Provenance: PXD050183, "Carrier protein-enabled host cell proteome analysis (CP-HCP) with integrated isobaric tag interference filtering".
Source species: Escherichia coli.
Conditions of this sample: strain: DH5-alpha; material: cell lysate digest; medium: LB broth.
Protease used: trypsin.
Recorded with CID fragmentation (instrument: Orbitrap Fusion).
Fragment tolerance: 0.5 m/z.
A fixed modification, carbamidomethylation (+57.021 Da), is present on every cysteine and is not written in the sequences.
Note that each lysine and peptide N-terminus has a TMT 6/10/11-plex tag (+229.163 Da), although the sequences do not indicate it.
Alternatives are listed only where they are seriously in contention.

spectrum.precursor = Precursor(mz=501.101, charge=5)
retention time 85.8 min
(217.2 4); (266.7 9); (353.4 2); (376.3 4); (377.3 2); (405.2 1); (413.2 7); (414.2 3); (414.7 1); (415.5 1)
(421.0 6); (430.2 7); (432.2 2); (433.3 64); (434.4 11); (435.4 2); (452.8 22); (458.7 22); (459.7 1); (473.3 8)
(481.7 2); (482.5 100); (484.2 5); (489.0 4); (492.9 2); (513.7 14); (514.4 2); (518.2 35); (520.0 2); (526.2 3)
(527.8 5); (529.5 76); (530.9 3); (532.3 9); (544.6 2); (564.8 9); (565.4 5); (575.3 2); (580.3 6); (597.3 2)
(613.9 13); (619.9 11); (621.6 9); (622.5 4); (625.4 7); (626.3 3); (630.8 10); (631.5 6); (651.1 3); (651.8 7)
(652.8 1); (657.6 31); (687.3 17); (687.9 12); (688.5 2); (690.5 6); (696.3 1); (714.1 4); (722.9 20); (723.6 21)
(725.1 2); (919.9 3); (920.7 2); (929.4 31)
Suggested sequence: WKEGEATLAPSLDLVGK [confident, 99%]
Mods: only the fixed ones
Elemental formula: C106[13C]12H192N23[15N]3O32
Backbone bonds with an ion: 8 of 16
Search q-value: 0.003
Protein: Alkyl hydroperoxide reductase C (ahpC, P0AE10)
Residues: 170-186
Observed mass: 2500.469 Da
Order not shown by the fragments: W1-A6, P10-D13
Ions assigned: 266.7 = y3++, 376.3 = y1, 433.3 = y2, 434.4 = y2 M+1, 514.4 = y3-H2O, 529.5 = y8++, 532.3 = y3, 564.8 = y9++, 580.3 = b6++, 621.6 = y10++, 630.8 = b7++, 687.3 = b8++, 722.9 = b9++, 929.4 = b13++